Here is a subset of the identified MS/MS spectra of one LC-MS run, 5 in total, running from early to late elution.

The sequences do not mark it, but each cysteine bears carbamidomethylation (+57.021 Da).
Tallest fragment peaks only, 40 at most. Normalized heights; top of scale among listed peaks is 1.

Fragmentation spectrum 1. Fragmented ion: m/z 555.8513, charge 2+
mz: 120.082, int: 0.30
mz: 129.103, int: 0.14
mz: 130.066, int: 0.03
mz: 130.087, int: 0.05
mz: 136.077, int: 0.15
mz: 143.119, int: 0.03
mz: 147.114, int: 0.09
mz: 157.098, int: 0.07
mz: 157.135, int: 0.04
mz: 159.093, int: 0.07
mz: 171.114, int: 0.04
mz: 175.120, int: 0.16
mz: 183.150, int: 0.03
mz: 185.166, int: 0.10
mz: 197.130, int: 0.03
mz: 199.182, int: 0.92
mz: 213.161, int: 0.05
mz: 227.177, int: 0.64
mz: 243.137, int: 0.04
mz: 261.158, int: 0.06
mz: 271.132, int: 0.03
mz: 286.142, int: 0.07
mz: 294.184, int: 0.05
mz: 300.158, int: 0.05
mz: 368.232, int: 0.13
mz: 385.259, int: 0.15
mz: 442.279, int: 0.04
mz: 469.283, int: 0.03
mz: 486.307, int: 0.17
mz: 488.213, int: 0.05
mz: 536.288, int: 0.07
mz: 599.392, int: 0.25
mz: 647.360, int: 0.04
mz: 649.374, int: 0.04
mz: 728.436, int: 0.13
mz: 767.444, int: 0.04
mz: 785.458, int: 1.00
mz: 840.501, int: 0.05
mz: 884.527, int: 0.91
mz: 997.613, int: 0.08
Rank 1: LLVGELTPIR
Confidence: almost certain
Theoretical neutral mass: 1109.6808 Da | Order not fixed by the main ion series: P8-I9
Assigned peaks:
mz: 120.082, int: 0.30 (unknown)
mz: 129.103, int: 0.14 (internal VG-CO)
mz: 130.066, int: 0.03 (unknown)
mz: 130.087, int: 0.05 (unknown)
mz: 136.077, int: 0.15 (unknown)
mz: 143.119, int: 0.03 (unknown)
mz: 147.114, int: 0.09 (unknown)
mz: 157.098, int: 0.07 (internal VG)
mz: 157.135, int: 0.04 (unknown)
mz: 159.093, int: 0.07 (unknown)
mz: 171.114, int: 0.04 (unknown)
mz: 175.120, int: 0.16 (y1)
mz: 183.150, int: 0.03 (unknown)
mz: 185.166, int: 0.10 (internal LV-CO)
mz: 197.130, int: 0.03 (unknown)
mz: 199.182, int: 0.92 (a2)
mz: 213.161, int: 0.05 (internal LV)
mz: 227.177, int: 0.64 (b2)
mz: 243.137, int: 0.04 (internal EL)
mz: 261.158, int: 0.06 (unknown)
mz: 271.132, int: 0.03 (unknown)
mz: 286.142, int: 0.07 (internal VGE)
mz: 294.184, int: 0.05 (unknown)
mz: 300.158, int: 0.05 (internal GEL)
mz: 368.232, int: 0.13 (y3-NH3)
mz: 385.259, int: 0.15 (y3)
mz: 442.279, int: 0.04 (unknown)
mz: 469.283, int: 0.03 (y4-NH3)
mz: 486.307, int: 0.17 (y4)
mz: 488.213, int: 0.05 (unknown)
mz: 536.288, int: 0.07 (unknown)
mz: 599.392, int: 0.25 (y5)
mz: 647.360, int: 0.04 (unknown)
mz: 649.374, int: 0.04 (unknown)
mz: 728.436, int: 0.13 (y6)
mz: 767.444, int: 0.04 (y7-H2O)
mz: 785.458, int: 1.00 (y7)
mz: 840.501, int: 0.05 (unknown)
mz: 884.527, int: 0.91 (y8)
mz: 997.613, int: 0.08 (y9)

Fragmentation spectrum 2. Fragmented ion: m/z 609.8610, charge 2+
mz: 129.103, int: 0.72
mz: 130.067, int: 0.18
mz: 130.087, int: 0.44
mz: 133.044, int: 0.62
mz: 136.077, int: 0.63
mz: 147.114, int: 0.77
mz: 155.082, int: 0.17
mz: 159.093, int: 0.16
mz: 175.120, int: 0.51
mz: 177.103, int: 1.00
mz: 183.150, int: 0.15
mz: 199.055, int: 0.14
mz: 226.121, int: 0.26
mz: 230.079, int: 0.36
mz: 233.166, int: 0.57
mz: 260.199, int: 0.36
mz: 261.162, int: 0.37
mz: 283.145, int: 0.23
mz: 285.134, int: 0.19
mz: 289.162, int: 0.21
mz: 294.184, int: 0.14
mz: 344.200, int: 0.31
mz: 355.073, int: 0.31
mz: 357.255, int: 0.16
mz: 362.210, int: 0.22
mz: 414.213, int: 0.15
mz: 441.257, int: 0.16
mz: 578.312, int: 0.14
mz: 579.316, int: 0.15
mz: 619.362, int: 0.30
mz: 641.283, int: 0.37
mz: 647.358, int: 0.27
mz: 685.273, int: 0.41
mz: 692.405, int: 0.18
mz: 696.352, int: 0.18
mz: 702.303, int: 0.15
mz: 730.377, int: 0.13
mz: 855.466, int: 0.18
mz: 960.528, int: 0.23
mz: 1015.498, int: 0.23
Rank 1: KGDLLVAFDIK
Confidence: highly likely
Theoretical neutral mass: 1217.7020 Da | Order not fixed by the main ion series: K1-L5, V6-D9
Assigned peaks:
mz: 129.103, int: 0.72 (y1-H2O)
mz: 130.067, int: 0.18 (unknown)
mz: 130.087, int: 0.44 (y1-NH3)
mz: 133.044, int: 0.62 (unknown)
mz: 136.077, int: 0.63 (unknown)
mz: 147.114, int: 0.77 (y1)
mz: 155.082, int: 0.17 (unknown)
mz: 159.093, int: 0.16 (unknown)
mz: 175.120, int: 0.51 (unknown)
mz: 177.103, int: 1.00 (unknown)
mz: 183.150, int: 0.15 (unknown)
mz: 199.055, int: 0.14 (unknown)
mz: 226.121, int: 0.26 (unknown)
mz: 230.079, int: 0.36 (unknown)
mz: 233.166, int: 0.57 (unknown)
mz: 260.199, int: 0.36 (y2)
mz: 261.162, int: 0.37 (unknown)
mz: 283.145, int: 0.23 (b3-H2O)
mz: 285.134, int: 0.19 (unknown)
mz: 289.162, int: 0.21 (unknown)
mz: 294.184, int: 0.14 (unknown)
mz: 344.200, int: 0.31 (unknown)
mz: 355.073, int: 0.31 (unknown)
mz: 357.255, int: 0.16 (unknown)
mz: 362.210, int: 0.22 (unknown)
mz: 414.213, int: 0.15 (unknown)
mz: 441.257, int: 0.16 (unknown)
mz: 578.312, int: 0.14 (unknown)
mz: 579.316, int: 0.15 (unknown)
mz: 619.362, int: 0.30 (unknown)
mz: 641.283, int: 0.37 (unknown)
mz: 647.358, int: 0.27 (unknown)
mz: 685.273, int: 0.41 (unknown)
mz: 692.405, int: 0.18 (y6)
mz: 696.352, int: 0.18 (unknown)
mz: 702.303, int: 0.15 (unknown)
mz: 730.377, int: 0.13 (unknown)
mz: 855.466, int: 0.18 (unknown)
mz: 960.528, int: 0.23 (unknown)
mz: 1015.498, int: 0.23 (unknown)

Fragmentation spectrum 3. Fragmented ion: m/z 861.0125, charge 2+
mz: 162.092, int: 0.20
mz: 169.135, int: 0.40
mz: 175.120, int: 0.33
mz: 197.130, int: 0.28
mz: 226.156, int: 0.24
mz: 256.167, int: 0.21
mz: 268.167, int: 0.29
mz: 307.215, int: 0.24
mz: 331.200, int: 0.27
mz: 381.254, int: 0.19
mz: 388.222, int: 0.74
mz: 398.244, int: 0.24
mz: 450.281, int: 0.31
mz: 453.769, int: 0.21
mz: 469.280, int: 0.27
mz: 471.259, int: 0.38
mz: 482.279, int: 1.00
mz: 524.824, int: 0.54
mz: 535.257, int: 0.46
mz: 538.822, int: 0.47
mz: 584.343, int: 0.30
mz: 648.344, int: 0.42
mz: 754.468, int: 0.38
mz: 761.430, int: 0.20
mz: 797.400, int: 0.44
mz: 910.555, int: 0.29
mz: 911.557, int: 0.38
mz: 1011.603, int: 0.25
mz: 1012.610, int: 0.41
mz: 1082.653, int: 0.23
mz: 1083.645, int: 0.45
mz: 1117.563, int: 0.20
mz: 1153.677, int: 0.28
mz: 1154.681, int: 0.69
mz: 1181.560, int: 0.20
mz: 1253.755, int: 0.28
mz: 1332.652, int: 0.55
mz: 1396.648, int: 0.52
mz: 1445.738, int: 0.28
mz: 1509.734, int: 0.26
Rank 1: AALAAAVAATGVPALVQAR
Confidence: almost certain
Theoretical neutral mass: 1719.9996 Da | Order not fixed by the main ion series: A1-L3, G11-V12, P13-A18
Assigned peaks:
mz: 162.092, int: 0.20 (unknown)
mz: 169.135, int: 0.40 (unknown)
mz: 175.120, int: 0.33 (y1)
mz: 197.130, int: 0.28 (unknown)
mz: 226.156, int: 0.24 (unknown)
mz: 256.167, int: 0.21 (b3)
mz: 268.167, int: 0.29 (unknown)
mz: 307.215, int: 0.24 (unknown)
mz: 331.200, int: 0.27 (unknown)
mz: 381.254, int: 0.19 (unknown)
mz: 388.222, int: 0.74 (unknown)
mz: 398.244, int: 0.24 (b5)
mz: 450.281, int: 0.31 (unknown)
mz: 453.769, int: 0.21 (unknown)
mz: 469.280, int: 0.27 (b6)
mz: 471.259, int: 0.38 (unknown)
mz: 482.279, int: 1.00 (unknown)
mz: 524.824, int: 0.54 (unknown)
mz: 535.257, int: 0.46 (unknown)
mz: 538.822, int: 0.47 (unknown)
mz: 584.343, int: 0.30 (unknown)
mz: 648.344, int: 0.42 (unknown)
mz: 754.468, int: 0.38 (y7)
mz: 761.430, int: 0.20 (unknown)
mz: 797.400, int: 0.44 (unknown)
mz: 910.555, int: 0.29 (y9)
mz: 911.557, int: 0.38 (unknown)
mz: 1011.603, int: 0.25 (y10)
mz: 1012.610, int: 0.41 (unknown)
mz: 1082.653, int: 0.23 (y11)
mz: 1083.645, int: 0.45 (unknown)
mz: 1117.563, int: 0.20 (unknown)
mz: 1153.677, int: 0.28 (y12)
mz: 1154.681, int: 0.69 (unknown)
mz: 1181.560, int: 0.20 (unknown)
mz: 1253.755, int: 0.28 (unknown)
mz: 1332.652, int: 0.55 (unknown)
mz: 1396.648, int: 0.52 (unknown)
mz: 1445.738, int: 0.28 (unknown)
mz: 1509.734, int: 0.26 (unknown)
Apparently also in the isolation window: KPVALLM[Oxidation]HGLLGSADDWLLM[Oxidation]GPSK (3+, m/z 861.13): b2 226.156, y3 331.200, y4 388.222, y5 535.257, y6 648.344, y7 761.430

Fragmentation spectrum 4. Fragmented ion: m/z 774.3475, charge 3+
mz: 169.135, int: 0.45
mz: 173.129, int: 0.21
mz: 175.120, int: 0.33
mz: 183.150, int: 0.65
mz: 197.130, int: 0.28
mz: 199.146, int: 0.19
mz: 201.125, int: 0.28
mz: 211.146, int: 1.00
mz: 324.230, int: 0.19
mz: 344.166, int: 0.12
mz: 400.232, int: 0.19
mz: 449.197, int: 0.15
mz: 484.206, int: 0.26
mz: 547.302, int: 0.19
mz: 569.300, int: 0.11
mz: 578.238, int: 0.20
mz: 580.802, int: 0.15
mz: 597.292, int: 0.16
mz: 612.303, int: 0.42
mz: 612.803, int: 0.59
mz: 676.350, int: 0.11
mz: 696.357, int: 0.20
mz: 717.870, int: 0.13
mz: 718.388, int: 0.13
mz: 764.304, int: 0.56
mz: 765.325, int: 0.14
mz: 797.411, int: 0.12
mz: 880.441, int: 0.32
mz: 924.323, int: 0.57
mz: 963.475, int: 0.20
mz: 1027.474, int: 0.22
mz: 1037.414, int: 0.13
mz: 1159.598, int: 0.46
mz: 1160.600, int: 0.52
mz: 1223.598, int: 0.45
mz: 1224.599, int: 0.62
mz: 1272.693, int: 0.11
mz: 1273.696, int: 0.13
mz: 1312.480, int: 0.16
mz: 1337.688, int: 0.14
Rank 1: VTPDGVDIVLDCLCGEECNR
Confidence: almost certain
Theoretical neutral mass: 2320.0134 Da | Order not fixed by the main ion series: V1-T2, P3-V6, D7-I8, V9-L10, D11-C12, L13-C14, G15-E16, C18-N19
Assigned peaks:
mz: 169.135, int: 0.45 (unknown)
mz: 173.129, int: 0.21 (a2)
mz: 175.120, int: 0.33 (y1)
mz: 183.150, int: 0.65 (unknown)
mz: 197.130, int: 0.28 (unknown)
mz: 199.146, int: 0.19 (unknown)
mz: 201.125, int: 0.28 (b2)
mz: 211.146, int: 1.00 (unknown)
mz: 324.230, int: 0.19 (unknown)
mz: 344.166, int: 0.12 (unknown)
mz: 400.232, int: 0.19 (unknown)
mz: 449.197, int: 0.15 (y3)
mz: 484.206, int: 0.26 (internal PDGVD)
mz: 547.302, int: 0.19 (unknown)
mz: 569.300, int: 0.11 (b6)
mz: 578.238, int: 0.20 (y4)
mz: 580.802, int: 0.15 (unknown)
mz: 597.292, int: 0.16 (internal PDGVDI)
mz: 612.303, int: 0.42 (unknown)
mz: 612.803, int: 0.59 (unknown)
mz: 676.350, int: 0.11 (unknown)
mz: 696.357, int: 0.20 (unknown)
mz: 717.870, int: 0.13 (unknown)
mz: 718.388, int: 0.13 (unknown)
mz: 764.304, int: 0.56 (y6)
mz: 765.325, int: 0.14 (unknown)
mz: 797.411, int: 0.12 (b8)
mz: 880.441, int: 0.32 (unknown)
mz: 924.323, int: 0.57 (unknown)
mz: 963.475, int: 0.20 (unknown)
mz: 1027.474, int: 0.22 (unknown)
mz: 1037.414, int: 0.13 (y8)
mz: 1159.598, int: 0.46 (unknown)
mz: 1160.600, int: 0.52 (unknown)
mz: 1223.598, int: 0.45 (unknown)
mz: 1224.599, int: 0.62 (unknown)
mz: 1272.693, int: 0.11 (unknown)
mz: 1273.696, int: 0.13 (unknown)
mz: 1312.480, int: 0.16 (y10)
mz: 1337.688, int: 0.14 (unknown)
Apparently also in the isolation window: LPLPVM[Oxidation]GFEFPQR (2+, m/z 773.91): b2 211.146, b3 324.230, y3 400.232, y4 547.302, y5 676.350, y7 880.441, y8 1027.474, y10 1223.598

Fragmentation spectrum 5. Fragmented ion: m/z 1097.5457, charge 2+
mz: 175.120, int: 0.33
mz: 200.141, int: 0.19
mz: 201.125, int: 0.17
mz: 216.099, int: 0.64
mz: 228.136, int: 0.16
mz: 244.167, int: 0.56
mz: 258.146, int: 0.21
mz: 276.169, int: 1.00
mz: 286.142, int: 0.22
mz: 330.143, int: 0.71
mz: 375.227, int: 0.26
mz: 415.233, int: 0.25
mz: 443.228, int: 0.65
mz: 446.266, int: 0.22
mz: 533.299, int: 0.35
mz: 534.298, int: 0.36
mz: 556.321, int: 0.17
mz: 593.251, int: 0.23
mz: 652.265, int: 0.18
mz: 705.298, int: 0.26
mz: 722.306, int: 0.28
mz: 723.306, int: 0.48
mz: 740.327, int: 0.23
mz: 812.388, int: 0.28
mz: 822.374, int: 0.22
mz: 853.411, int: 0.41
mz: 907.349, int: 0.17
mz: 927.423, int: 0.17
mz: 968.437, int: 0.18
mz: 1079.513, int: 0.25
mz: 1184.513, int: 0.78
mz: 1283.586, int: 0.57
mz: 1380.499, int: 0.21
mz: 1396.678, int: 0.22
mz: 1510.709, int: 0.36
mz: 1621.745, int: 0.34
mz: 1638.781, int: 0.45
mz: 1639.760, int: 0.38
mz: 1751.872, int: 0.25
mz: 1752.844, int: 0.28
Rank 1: TNNLIQNLVSEDLFSDDTR
Confidence: almost certain
Theoretical neutral mass: 2193.0550 Da | Order not fixed by the main ion series: T1-N2, S10-E11, S15-D17
Assigned peaks:
mz: 175.120, int: 0.33 (y1)
mz: 200.141, int: 0.19 (internal NL-CO)
mz: 201.125, int: 0.17 (unknown)
mz: 216.099, int: 0.64 (b2)
mz: 228.136, int: 0.16 (internal NL)
mz: 244.167, int: 0.56 (unknown)
mz: 258.146, int: 0.21 (unknown)
mz: 276.169, int: 1.00 (y2)
mz: 286.142, int: 0.22 (unknown)
mz: 330.143, int: 0.71 (b3)
mz: 375.227, int: 0.26 (unknown)
mz: 415.233, int: 0.25 (a4)
mz: 443.228, int: 0.65 (b4)
mz: 446.266, int: 0.22 (unknown)
mz: 533.299, int: 0.35 (unknown)
mz: 534.298, int: 0.36 (unknown)
mz: 556.321, int: 0.17 (unknown)
mz: 593.251, int: 0.23 (y5)
mz: 652.265, int: 0.18 (unknown)
mz: 705.298, int: 0.26 (unknown)
mz: 722.306, int: 0.28 (unknown)
mz: 723.306, int: 0.48 (y6-NH3)
mz: 740.327, int: 0.23 (y6)
mz: 812.388, int: 0.28 (unknown)
mz: 822.374, int: 0.22 (unknown)
mz: 853.411, int: 0.41 (y7)
mz: 907.349, int: 0.17 (unknown)
mz: 927.423, int: 0.17 (unknown)
mz: 968.437, int: 0.18 (y8)
mz: 1079.513, int: 0.25 (unknown)
mz: 1184.513, int: 0.78 (y10)
mz: 1283.586, int: 0.57 (y11)
mz: 1380.499, int: 0.21 (unknown)
mz: 1396.678, int: 0.22 (y12)
mz: 1510.709, int: 0.36 (y13)
mz: 1621.745, int: 0.34 (y14-NH3)
mz: 1638.781, int: 0.45 (y14)
mz: 1639.760, int: 0.38 (unknown)
mz: 1751.872, int: 0.25 (y15)
mz: 1752.844, int: 0.28 (unknown)

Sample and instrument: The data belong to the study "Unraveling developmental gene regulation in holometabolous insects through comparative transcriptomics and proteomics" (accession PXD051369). Source organism: Bombyx mori. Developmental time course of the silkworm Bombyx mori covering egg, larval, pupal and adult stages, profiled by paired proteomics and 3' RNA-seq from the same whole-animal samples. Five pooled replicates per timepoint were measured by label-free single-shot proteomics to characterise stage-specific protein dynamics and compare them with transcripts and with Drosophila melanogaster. Enzyme: trypsin. The instrument was Orbitrap Exploris 480, and the fragmentation method was HCD.